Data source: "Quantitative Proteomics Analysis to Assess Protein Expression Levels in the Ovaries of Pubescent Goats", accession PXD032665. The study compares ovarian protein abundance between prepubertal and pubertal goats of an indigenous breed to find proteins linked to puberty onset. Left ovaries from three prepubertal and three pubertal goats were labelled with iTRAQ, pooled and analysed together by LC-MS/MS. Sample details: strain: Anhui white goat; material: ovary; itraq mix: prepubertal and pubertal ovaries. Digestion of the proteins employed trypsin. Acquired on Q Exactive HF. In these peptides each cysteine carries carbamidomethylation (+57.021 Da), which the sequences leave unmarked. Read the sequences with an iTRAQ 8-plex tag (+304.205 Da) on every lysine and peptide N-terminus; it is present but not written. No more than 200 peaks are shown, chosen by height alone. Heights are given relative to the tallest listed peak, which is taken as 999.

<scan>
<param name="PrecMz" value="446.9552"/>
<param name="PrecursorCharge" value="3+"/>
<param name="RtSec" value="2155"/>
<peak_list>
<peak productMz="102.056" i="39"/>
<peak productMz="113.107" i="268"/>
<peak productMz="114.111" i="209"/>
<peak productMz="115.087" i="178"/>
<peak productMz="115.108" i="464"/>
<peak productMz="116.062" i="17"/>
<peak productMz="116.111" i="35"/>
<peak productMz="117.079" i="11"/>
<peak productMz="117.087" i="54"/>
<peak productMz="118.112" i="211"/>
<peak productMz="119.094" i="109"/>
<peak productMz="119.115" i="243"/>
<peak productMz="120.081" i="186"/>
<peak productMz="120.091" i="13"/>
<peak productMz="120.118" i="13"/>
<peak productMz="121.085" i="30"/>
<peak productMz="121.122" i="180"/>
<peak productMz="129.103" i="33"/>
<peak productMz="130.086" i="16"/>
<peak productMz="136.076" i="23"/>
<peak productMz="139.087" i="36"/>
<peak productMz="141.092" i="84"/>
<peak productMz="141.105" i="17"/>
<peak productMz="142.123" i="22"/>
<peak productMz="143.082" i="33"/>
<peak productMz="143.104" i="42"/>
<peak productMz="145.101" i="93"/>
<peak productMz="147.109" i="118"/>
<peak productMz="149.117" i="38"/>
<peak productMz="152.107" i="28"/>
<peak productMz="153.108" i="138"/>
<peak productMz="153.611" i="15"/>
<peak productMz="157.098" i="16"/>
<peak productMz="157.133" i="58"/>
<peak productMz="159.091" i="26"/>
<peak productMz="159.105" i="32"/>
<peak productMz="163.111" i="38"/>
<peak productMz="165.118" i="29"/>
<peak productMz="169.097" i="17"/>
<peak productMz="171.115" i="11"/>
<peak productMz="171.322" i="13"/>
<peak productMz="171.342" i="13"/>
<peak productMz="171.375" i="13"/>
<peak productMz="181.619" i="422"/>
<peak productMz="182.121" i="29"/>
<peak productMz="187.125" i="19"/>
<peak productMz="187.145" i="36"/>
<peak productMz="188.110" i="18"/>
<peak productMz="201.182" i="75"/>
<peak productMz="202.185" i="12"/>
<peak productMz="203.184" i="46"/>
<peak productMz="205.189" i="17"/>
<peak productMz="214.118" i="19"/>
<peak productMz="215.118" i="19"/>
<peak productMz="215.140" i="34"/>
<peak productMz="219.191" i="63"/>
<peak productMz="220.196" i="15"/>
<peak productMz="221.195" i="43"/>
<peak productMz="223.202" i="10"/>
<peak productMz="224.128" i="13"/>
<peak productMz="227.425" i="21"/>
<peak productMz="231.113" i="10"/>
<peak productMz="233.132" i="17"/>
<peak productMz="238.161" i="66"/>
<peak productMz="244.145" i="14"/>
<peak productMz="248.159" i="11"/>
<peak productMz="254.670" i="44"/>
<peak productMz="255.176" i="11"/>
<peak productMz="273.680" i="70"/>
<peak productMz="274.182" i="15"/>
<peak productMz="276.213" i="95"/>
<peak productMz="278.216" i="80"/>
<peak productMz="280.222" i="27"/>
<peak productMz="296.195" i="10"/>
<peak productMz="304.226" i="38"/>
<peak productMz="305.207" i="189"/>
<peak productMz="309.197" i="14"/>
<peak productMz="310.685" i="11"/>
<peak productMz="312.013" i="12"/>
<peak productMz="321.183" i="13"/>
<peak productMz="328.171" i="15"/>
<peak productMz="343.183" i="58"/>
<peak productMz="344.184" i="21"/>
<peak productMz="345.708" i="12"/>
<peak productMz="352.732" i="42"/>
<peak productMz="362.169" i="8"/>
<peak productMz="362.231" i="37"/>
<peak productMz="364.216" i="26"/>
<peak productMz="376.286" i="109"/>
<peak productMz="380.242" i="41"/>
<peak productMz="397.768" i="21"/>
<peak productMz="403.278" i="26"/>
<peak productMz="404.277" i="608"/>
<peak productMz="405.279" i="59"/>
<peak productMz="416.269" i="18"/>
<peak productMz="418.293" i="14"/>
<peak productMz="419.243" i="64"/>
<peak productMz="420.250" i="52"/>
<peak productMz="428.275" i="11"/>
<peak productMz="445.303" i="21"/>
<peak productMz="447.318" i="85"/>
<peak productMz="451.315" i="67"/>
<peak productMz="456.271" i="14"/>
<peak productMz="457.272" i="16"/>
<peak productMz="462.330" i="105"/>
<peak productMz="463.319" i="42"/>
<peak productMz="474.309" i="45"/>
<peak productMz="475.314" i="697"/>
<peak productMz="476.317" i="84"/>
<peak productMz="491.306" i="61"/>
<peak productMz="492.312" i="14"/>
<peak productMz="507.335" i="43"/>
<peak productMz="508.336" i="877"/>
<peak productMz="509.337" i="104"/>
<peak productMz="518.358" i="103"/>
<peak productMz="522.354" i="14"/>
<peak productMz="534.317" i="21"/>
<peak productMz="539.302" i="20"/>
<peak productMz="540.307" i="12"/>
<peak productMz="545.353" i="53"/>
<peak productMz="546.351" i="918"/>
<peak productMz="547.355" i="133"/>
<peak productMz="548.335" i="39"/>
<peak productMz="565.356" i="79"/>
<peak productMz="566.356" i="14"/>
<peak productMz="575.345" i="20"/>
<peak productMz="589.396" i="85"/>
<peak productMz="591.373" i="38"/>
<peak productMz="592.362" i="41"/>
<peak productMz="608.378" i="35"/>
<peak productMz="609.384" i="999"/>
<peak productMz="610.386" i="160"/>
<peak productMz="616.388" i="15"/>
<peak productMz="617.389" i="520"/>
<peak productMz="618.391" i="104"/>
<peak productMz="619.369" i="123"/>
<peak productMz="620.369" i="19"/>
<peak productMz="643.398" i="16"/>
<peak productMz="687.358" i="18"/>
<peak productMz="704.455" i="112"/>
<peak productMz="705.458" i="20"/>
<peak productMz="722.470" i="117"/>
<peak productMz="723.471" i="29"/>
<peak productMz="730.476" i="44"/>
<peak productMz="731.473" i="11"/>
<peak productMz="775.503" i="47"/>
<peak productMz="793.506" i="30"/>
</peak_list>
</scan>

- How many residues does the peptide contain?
  The peptide has 7 residues.

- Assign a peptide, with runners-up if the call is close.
  IQAITGK
ID confidence: confident, 99%

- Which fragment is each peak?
  m/z 113.11: reporter
m/z 114.11: reporter
m/z 115.11: reporter
m/z 116.11: reporter
m/z 118.11: reporter
m/z 119.12: reporter
m/z 120.12: reporter
m/z 121.12: reporter
m/z 254.67: y2++
m/z 352.73: y4-H2O++
m/z 418.29: b1+
m/z 451.32: y1+
m/z 491.31: y2-NH3+
m/z 492.31: y2-NH3+ iso1
m/z 508.34: y2+
m/z 509.34: y2+ iso1
m/z 518.36: a2+
m/z 546.35: b2+
m/z 547.36: b2+ iso1
m/z 589.40: a3+
m/z 591.37: y3-H2O+
m/z 592.36: y3-NH3+
m/z 609.38: y3+
m/z 610.39: y3+ iso1
m/z 617.39: b3+
m/z 618.39: b3+ iso1
m/z 704.46: y4-H2O+
m/z 705.46: y4-H2O+ iso1
m/z 722.47: y4+
m/z 723.47: y4+ iso1
m/z 730.48: b4+
m/z 731.47: b4+ iso1
m/z 793.51: y5+

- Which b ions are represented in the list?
  b1, b2, b3 and b4.

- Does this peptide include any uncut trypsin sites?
  Missed cleavages: none.

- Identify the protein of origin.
  Bromodomain adjacent to zinc finger domain protein 2B (A0A8C2SF70), residues 636 to 642; it is shared, with other genes numbering 3.

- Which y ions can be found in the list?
  y1, y2, y3, y4 and y5.